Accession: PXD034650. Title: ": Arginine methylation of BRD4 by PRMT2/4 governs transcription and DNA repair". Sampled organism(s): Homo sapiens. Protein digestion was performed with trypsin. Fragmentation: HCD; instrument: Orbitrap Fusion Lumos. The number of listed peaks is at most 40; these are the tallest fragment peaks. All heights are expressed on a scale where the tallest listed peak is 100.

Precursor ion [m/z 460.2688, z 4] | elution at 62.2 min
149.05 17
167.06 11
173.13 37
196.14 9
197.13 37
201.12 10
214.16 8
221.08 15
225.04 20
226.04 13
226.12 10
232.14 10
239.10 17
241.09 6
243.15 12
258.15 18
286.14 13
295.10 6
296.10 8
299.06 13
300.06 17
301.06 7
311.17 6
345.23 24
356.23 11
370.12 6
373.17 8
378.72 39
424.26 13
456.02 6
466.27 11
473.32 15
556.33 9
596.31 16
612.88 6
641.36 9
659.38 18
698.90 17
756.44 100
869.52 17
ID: QLSLD(cam)INKLPGEKLGR - high, 90%
Mass error: +2.1 ppm | Matched intensity: 65% | Bond coverage: 9 of 15 | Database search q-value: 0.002 | Measured neutral mass: 1837.046 Da | Order taken from the database: Q1-L4, N7-K8, G11-E12, G15-R16
Fragment assignments:
149.05 17 none
167.06 11 none
173.13 37 internal-LS-CO
196.14 9 none
197.13 37 none
201.12 10 internal-LS
214.16 8 a2
221.08 15 none
225.04 20 none
226.04 13 none
226.12 10 none
232.14 10 y2
239.10 17 none
241.09 6 none
243.15 12 internal-NK
258.15 18 internal-EK
286.14 13 internal-LD(cam)
295.10 6 none
296.10 8 none
299.06 13 none
300.06 17 none
301.06 7 none
311.17 6 b3-H2O
345.23 24 y3
356.23 11 internal-INK
370.12 6 none
373.17 8 internal-SLD(cam)
378.72 39 y7²⁺
424.26 13 b4-H2O
456.02 6 prec-NH3⁴⁺
466.27 11 y12³⁺
473.32 15 y4
556.33 9 y10²⁺
596.31 16 b5-H2O
612.88 6 y11²⁺
641.36 9 none
659.38 18 y6
698.90 17 y12²⁺
756.44 100 y7
869.52 17 y8